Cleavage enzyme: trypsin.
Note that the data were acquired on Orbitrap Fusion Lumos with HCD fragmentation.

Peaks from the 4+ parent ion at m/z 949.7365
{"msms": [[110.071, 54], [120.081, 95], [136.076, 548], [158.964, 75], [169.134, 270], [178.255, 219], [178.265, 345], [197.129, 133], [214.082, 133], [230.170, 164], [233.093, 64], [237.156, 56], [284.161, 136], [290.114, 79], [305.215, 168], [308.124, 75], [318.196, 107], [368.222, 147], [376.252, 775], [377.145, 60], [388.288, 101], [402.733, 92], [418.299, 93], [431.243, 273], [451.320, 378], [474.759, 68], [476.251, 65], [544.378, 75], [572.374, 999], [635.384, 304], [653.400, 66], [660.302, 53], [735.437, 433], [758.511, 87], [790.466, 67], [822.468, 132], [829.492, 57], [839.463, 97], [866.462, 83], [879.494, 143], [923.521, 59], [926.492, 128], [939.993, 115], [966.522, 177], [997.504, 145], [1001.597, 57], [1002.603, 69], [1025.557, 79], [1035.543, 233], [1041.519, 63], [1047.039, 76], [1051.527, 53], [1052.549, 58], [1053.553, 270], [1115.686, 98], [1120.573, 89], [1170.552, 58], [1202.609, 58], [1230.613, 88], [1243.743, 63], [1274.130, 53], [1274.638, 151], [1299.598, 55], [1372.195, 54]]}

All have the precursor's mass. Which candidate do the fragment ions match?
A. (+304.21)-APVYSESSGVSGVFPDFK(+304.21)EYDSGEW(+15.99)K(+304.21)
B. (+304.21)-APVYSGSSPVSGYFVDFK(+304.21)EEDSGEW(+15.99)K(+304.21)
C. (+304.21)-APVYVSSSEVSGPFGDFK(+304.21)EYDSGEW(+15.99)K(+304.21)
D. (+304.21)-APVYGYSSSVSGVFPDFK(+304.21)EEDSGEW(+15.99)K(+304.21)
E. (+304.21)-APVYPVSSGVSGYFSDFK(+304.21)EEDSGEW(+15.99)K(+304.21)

B = (+304.21)-APVYSGSSPVSGYFVDFK(+304.21)EEDSGEW(+15.99)K(+304.21).

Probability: 0.90
Fragment ions: 120.081 imm. F; 136.076 imm. Y; 169.134 internal PV-CO; 197.129 internal PV; 284.161 internal SPV; 290.114 internal YSG-H2O; 305.215 tag ion; 308.124 internal YSG; 376.252 b_1; 451.320 y_1; 544.378 a_3; 572.374 b_3; 635.384 y_2-H2O; 653.400 y_2; 735.437 b_4; 822.468 b_5; 839.463 y_4; 866.462 y_9++; 879.494 b_6; 926.492 y_5; 939.993 y_10++; 966.522 b_7; 997.504 y_11++; 1025.557 a_8; 1035.543 b_8-H2O; 1041.519 y_6; 1047.039 y_12++; 1053.553 b_8; 1120.573 y_13++; 1170.552 y_7; 1230.613 y_15++; 1274.130 y_16++; 1274.638 y_16++ isotope; 1299.598 y_8; 1372.195 y_18++